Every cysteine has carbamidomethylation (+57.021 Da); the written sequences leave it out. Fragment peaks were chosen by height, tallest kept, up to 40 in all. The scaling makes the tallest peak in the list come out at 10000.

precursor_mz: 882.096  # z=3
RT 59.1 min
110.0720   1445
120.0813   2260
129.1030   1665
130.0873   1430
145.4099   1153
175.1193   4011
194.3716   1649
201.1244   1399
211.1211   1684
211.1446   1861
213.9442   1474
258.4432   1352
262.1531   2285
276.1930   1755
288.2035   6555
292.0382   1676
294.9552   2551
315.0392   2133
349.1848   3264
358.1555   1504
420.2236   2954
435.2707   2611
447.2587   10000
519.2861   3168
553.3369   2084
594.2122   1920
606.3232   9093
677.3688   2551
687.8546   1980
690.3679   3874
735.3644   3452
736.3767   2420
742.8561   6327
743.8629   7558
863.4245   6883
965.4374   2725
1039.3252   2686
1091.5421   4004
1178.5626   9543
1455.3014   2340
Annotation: 175.1193 [y1 +R] | 262.1531 [y2 +S] | 349.1848 [y3 +S] | 420.2236 [y4 +A] | 519.2861 [y5 +V] | 606.3232 [y6 +S] | 735.3644 [y7 +E] | 863.4245 [y8 +Q] | 1091.5421 [y10 +DL] | 1178.5626 [y11 +S] | 965.4374 [b9] | 201.1244 [internal LS] | 677.3688 [internal PTHDIL] | 110.0720 [imm. H]
Rank 1: GSQEPTHDILQM[+15.9949]LSDLQESVASSR
Posterior probability: 90%
Calculated mass: 2643.2446 Da
Explained intensity: 43%
Source protein: Armadillo repeat-containing protein 6 (ARMC6, Q6NXE6)
Protein's organism: Homo sapiens
Observed mass: 2643.266 Da

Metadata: The material is from Homo sapiens. Spectra were acquired by HCD fragmentation.